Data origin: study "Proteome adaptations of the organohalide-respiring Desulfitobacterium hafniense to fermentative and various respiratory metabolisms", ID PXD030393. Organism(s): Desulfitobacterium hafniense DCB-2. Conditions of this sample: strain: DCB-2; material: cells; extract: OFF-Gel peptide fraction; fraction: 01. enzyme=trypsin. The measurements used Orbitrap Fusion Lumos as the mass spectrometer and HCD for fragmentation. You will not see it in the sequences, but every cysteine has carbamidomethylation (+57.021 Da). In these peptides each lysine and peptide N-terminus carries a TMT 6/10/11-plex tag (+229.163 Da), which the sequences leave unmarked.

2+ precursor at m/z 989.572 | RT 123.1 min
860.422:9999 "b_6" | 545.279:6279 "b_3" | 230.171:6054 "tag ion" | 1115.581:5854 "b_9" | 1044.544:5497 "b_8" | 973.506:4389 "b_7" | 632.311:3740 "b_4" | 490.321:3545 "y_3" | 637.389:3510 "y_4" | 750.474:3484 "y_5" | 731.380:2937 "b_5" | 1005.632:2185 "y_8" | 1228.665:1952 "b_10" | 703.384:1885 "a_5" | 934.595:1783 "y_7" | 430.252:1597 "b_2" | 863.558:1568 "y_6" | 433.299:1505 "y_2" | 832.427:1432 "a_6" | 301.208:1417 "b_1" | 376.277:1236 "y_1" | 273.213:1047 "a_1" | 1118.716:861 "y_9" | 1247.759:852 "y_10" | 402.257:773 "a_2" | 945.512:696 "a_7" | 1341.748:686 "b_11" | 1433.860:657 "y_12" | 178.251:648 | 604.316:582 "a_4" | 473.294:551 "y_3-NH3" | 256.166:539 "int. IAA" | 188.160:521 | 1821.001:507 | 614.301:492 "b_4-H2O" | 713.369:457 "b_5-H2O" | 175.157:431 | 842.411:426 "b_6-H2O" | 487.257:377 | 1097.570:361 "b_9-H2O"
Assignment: AEDSVEIAAILFGGK (99%)
Modifications: only the fixed ones | Cleavages seen: 14 of 14 | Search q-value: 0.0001 | Protein match: Glycine betaine methyltransferase (mtgB, Q24SP7) | Position in protein: 174-188 | Protein's organism: Desulfitobacterium hafniense